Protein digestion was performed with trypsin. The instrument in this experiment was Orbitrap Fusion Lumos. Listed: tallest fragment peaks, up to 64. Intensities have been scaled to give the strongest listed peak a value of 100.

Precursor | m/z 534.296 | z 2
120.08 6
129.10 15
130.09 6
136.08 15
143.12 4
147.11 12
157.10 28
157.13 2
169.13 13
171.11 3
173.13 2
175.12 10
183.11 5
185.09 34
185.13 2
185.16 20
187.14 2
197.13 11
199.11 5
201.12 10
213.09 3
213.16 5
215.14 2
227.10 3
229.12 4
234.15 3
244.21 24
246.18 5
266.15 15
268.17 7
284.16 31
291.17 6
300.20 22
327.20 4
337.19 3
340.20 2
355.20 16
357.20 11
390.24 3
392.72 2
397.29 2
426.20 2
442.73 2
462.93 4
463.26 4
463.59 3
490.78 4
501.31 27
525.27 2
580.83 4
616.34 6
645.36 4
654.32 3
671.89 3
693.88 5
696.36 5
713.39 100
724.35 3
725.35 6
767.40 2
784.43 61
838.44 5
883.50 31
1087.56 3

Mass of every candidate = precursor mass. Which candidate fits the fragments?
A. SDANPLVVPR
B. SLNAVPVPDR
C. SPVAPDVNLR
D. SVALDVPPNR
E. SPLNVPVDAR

Option C: SPVAPDVNLR. Ion matches (b and y): 2 for A, 3 for B, 12 for C, 2 for D and 4 for E.

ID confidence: firm
Fragment annotation: internal-VA-28 (143.12) | a(2) (157.10) | internal-PV-28 (169.13) | internal-VA (171.11) | y(1) (175.12) | b(2) (185.09) | internal-PV (197.13) | internal-PD (213.09) | b(3)-18 (266.15) | internal-PVA (268.17) | b(3) (284.16) | a(4) (327.20) | b(4)-18 (337.19) | b(4) (355.20) | y(6)(2+) (357.20) | y(7)(2+) (392.72) | internal-PDVN (426.20) | y(9)(2+) (490.78) | y(4) (501.31) | y(5) (616.34) | y(6)-17 (696.36) | y(6) (713.39) | y(7)-17 (767.40) | y(7) (784.43) | y(8) (883.50)